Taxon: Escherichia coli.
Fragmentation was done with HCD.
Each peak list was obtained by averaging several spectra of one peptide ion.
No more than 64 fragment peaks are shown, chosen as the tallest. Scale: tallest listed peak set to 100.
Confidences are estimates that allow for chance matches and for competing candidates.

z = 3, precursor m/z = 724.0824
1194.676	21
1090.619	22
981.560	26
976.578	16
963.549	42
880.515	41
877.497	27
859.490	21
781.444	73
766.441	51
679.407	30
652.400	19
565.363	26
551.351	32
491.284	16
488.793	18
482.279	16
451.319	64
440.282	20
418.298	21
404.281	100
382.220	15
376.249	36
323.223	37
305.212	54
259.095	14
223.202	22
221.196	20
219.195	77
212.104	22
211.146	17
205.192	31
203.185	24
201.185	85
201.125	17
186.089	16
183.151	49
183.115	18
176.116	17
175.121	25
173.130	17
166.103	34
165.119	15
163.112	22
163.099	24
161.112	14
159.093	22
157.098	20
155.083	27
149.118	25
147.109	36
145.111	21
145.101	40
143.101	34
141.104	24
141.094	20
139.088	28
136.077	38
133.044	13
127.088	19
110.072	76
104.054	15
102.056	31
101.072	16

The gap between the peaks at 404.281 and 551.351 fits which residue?
The residue mass of phenylalanine (F) is 147.068, which matches the gap of 147.070.

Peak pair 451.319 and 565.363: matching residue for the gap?
With a residue mass of 114.043, asparagine (N) matches the gap of 114.044.

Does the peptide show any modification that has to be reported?
Affirmative: an iTRAQ 8-plex tag on the N-terminus and an iTRAQ 8-plex tag on K15.

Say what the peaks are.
{"immonium E": 102.056, "internal GGP": 212.104, "intact tag": 305.212, "b1+": 404.281, "y1+": 451.319, "y6++": 488.793, "b2+": 551.351, "y2+": 565.363, "b3+": 652.400, "y3+": 679.407, "y4+": 766.441, "b4+": 781.444, "b5+": 880.515, "b6-H2O+": 963.549, "y6+": 976.578, "b6+": 981.560, "y8+": 1090.619, "b9+": 1194.676}

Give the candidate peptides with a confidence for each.
[iTRAQ8plex]-VFTEVTVGGPLSNNK[iTRAQ8plex] [99%]

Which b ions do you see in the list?
b1, b2, b3, b4, b5, b6 and b9.

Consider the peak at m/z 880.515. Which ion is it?
You are looking at b5+ at m/z 880.515, which corresponds to the first 5 residues (VFTEV), charge 1+.

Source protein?
Pyruvate kinase II (pykA, P21599), residues 146 to 160.

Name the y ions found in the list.
y1, y2, y3, y4, y6 and y8.